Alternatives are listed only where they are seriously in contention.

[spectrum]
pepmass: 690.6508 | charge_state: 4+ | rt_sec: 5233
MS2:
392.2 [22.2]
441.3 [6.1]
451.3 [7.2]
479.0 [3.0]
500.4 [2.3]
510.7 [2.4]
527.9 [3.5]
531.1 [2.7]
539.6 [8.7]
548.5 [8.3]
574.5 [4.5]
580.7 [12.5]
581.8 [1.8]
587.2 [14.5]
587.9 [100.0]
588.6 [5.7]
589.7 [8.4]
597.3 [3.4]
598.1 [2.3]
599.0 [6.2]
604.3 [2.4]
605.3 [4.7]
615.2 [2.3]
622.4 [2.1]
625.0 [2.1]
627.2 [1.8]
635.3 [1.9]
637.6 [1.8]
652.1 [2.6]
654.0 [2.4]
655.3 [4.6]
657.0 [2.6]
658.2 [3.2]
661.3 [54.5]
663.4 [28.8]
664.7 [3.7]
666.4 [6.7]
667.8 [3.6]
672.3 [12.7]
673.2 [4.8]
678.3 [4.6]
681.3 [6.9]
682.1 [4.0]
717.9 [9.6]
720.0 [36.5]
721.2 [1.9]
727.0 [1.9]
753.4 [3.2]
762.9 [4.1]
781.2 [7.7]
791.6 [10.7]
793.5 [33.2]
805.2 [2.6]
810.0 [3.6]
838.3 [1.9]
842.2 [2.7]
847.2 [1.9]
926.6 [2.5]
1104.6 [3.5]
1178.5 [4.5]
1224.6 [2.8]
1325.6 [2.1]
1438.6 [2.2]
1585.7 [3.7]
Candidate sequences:
* C(+57.02)PAPELLGGPSVFLFPPK(+304.21)PK(+304.21) [very strong]
Mods: carbamidomethylation on C1, a TMTpro tag on K18 and a TMTpro tag on K20
Chemical formula: C119[13C]14H209N25[15N]4O31S
Calculated monoisotopic mass: 2758.5741 Da
Neutral mass: 2758.574 Da
Order not fixed by the main ion series: C1-L7, G8-V12, P17-K18
Ion assignments:
587.9  y5^2
661.3  y6^2
720.0  b14^2
793.5  b15^2
663.4  b13^2
580.7  b12-18^2
791.6  y8^2
717.9  y7^2
539.6  y4^2
589.7  b12^2
548.5  y2
781.2  b7
451.3  y1
1178.5  b12
1585.7  b15
842.2  b16^2
1438.6  b14
1325.6  b13

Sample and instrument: The material is from Homo sapiens. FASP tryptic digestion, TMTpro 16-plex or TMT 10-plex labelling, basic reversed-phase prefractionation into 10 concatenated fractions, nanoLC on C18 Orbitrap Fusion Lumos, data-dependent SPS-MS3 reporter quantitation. Protein cleavage by trypsin. MS/MS on Orbitrap Fusion Lumos, fragmentation by CID. Low-resolution MS/MS; allow 0.5 m/z on fragment masses.